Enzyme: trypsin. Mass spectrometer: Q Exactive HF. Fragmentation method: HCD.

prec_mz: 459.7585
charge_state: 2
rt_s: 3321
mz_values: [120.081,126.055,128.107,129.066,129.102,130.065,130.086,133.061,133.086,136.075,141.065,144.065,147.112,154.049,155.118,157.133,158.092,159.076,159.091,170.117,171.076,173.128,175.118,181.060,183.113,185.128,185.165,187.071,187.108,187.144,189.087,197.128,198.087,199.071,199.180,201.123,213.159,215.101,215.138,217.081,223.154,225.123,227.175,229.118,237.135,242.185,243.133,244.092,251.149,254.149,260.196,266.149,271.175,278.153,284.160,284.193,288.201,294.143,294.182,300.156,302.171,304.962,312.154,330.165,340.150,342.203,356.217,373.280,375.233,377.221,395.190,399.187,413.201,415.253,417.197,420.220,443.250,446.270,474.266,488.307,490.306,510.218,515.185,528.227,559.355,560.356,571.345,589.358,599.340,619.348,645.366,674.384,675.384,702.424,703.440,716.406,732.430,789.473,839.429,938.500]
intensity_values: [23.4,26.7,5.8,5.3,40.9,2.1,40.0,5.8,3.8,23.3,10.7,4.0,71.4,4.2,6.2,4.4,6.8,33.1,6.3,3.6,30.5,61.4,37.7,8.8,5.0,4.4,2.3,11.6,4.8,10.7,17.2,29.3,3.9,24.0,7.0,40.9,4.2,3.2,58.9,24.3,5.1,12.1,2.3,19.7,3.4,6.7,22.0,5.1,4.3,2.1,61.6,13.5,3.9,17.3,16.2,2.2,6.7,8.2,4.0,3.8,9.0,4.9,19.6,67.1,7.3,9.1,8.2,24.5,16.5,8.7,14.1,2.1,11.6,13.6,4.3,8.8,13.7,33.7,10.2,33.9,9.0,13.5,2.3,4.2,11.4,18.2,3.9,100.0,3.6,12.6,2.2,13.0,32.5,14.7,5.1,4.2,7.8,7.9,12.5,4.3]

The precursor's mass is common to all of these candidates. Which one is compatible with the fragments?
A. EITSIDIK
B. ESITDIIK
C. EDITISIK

B; ESITDIIK. How many b and y ions does each candidate match? 5 for A, 8 for B and 3 for C.

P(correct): 99%
Peaks accounted for: 147.112 = y1; 260.196 = y2; 373.280 = y3; 488.307 = y4; 589.358 = y5; 789.473 = y7; 217.081 = b2; 330.165 = b3; 129.102 = y1-H2O; 130.086 = y1-NH3; 242.185 = y2-H2O; 571.345 = y5-H2O; 199.071 = b2-H2O; 312.154 = b3-H2O; 413.201 = b4-H2O; 528.227 = b5-H2O; 189.087 = a2; 302.171 = a3; 342.203 = int DII; 417.197 = int SITD; 443.250 = int ITDI